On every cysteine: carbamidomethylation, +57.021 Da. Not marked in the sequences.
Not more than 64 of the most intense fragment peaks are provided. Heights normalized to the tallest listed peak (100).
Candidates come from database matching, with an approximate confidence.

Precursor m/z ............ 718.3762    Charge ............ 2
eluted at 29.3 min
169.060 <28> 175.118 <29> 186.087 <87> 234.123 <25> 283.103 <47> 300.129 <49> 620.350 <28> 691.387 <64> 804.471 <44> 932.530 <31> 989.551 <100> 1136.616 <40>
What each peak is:
y1: 175.118
y5: 620.350
y6: 691.387
y7: 804.471
y8: 932.530
y9: 989.551
y10: 1136.616
b2: 186.087
b3: 300.129
b2-NH3: 169.060
b3-NH3: 283.103
First choice: GQNFGQIANAFIR 99%
Mods: none; Matched intensity: 96%; Bonds covered: 8 of 12; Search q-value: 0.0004; Residues the ladder does not order: G1-Q2, N9-I12

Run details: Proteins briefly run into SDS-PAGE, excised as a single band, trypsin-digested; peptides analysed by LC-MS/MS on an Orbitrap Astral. Protease for the digest: trypsin. Measurements were performed with Orbitrap Astral as the instrument.